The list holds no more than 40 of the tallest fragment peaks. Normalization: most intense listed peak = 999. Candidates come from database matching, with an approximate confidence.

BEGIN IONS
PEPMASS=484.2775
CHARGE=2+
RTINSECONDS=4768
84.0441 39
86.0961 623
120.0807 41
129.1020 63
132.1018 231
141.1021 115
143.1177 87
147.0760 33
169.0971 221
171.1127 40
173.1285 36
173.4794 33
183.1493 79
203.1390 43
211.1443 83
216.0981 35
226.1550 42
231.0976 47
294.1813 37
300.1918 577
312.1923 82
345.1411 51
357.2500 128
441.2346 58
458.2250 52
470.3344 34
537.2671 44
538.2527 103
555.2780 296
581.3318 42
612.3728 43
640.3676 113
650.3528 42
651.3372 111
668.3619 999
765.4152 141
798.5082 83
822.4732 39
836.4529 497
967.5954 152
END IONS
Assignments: y1 +I (132.1018); y2 +A (203.1390); y3 +P (300.1918); b2 +PL (211.1443); b3 +T (312.1923); b4 +E (441.2346); b5 +N (555.2780); b6 +I (668.3619); b7 +P (765.4152); b8 +A (836.4529); b3-H2O (294.1813); b5-H2O (537.2671); b5-NH3 (538.2527); b6-H2O (650.3528); b6-NH3 (651.3372); a2 (183.1493); a6 (640.3676); internal PA-CO (141.1021); internal PA (169.0971); internal TE (231.0976); internal TEN (345.1411); internal LTEN (458.2250); immonium E-H2O (84.0441); immonium L/I (86.0961)
Shortlist: {"PLTENIPAI": 0.99}
Modified residues: none
Monoisotopic mass: 966.5386 Da
Bond coverage: 7 of 8
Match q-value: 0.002
Protein match: WD repeat-containing protein 75 (WDR75, Q8IWA0)
Protein positions: 722-730
Precursor neutral mass: 966.540 Da

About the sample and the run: Source species: Homo sapiens. Keep in mind that nobody digested this sample with a protease before measuring it. Instrument of acquisition: Orbitrap Fusion.